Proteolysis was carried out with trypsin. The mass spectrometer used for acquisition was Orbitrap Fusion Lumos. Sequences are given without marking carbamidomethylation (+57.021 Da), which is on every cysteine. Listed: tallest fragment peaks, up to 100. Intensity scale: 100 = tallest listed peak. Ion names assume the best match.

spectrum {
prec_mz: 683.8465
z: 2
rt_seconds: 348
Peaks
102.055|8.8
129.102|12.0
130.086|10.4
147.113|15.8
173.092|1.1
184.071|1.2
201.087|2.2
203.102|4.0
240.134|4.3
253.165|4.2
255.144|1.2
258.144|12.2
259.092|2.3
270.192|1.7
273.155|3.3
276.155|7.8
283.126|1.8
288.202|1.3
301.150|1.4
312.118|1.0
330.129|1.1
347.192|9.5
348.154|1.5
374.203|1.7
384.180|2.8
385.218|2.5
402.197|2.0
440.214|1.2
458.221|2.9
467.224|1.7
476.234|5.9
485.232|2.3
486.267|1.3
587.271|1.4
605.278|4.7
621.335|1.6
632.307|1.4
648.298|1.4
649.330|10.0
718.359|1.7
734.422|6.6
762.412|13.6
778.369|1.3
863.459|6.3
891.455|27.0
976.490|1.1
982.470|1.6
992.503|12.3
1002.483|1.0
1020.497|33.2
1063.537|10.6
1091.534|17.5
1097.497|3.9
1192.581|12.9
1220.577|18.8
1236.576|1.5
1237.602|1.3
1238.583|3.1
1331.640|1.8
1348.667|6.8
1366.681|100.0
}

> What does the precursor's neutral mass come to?
1365.678 Da, found by subtracting 1.00728 from the m/z and multiplying the difference by 2.

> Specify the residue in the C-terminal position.
Lysine, written K.

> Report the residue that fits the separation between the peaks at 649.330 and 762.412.
The step is 113.082; leucine or isoleucine (L/I) has residue mass 113.084 and matches it.

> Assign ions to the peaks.
1366.68: parent
1020.50: b8
891.46: b7
1220.58: b10
1091.53: b9
147.11: y1
762.41: b6
1192.58: a10
992.50: a8
258.14: y2-H2O
129.10: y1-H2O
1063.54: a9
130.09: y1-NH3
649.33: b5
347.19: y3
102.06: immonium E
276.16: y2
734.42: a6
863.46: a7
476.23: y4
605.28: y5
253.17: b2-NH3
1097.50: y9
458.22: y4-H2O
385.22: b3
259.09: internal EE
201.09: internal EA
270.19: b2
718.36: y6
621.34: a5
982.47: y8
1236.58: y10-NH3
587.27: y5-H2O
632.31: b5-NH3
486.27: b4
330.13: internal EEA
173.09: internal EA-CO
1002.48: b8-H2O
312.12: internal EEA-H2O

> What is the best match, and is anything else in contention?
* LRDTYIEEAEK [firm]

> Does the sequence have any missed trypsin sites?
1, on the C-terminal side of R2.